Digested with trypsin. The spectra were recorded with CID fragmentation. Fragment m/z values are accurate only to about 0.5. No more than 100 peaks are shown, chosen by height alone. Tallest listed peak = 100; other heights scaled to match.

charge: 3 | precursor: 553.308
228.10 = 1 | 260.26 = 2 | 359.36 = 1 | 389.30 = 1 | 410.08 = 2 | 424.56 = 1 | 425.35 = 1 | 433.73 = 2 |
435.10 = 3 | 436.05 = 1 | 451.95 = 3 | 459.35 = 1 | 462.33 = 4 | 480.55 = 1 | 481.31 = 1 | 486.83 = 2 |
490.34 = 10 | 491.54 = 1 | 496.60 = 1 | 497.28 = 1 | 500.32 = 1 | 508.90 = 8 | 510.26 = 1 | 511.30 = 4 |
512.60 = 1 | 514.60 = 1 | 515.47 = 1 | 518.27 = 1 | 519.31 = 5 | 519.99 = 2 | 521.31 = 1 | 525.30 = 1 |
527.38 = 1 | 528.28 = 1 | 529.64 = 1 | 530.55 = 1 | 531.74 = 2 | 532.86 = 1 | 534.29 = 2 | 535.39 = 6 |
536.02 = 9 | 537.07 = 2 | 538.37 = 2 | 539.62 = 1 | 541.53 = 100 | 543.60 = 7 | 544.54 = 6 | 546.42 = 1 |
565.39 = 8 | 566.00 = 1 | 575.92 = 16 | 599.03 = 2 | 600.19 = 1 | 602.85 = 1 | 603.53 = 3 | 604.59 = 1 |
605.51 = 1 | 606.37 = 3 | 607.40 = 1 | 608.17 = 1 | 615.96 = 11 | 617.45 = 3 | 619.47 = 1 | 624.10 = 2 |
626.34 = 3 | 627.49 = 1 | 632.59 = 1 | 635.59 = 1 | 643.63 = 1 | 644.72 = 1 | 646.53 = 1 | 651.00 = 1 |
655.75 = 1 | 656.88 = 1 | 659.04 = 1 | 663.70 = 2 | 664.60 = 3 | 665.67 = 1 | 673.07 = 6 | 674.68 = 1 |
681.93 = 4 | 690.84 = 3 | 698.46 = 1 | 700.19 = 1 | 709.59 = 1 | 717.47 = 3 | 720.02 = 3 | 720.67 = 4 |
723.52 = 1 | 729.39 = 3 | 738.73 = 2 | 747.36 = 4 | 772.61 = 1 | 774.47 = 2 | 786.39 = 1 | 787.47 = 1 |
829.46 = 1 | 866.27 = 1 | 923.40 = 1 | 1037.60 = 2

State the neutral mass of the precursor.
Applying (m/z − 1.00728) × 3 yields 1656.902 Da.

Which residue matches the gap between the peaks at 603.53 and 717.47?
The two peaks differ by 113.94; this matches asparagine (N), residue mass 114.04.

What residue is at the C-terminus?
K (lysine).

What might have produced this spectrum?
EALNTLNKGNLTELK
Match confidence: 99%

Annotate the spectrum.
451.95 is y8++, 490.34 is y4, 508.90 is y9++, 511.30 is b5-H2O, 565.39 is y10++, 575.92 is b11-H2O++, 603.53 is y5, 604.59 is y5 isotope, 615.96 is y11++, 673.07 is y12++, 717.47 is y6, 729.39 is y13++, 774.47 is y7, 1037.60 is b10-H2O

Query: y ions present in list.
y4, y5, y6, y7, y8, y9, y10, y11, y12 and y13.

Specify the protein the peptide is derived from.
Dynein beta chain, ciliary (CGI_10005381, K1PAG1), residues 3137 to 3151 (not unique: other genes encoding it, 1).

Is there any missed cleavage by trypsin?
Cleavage was missed after K8, for a total of 1.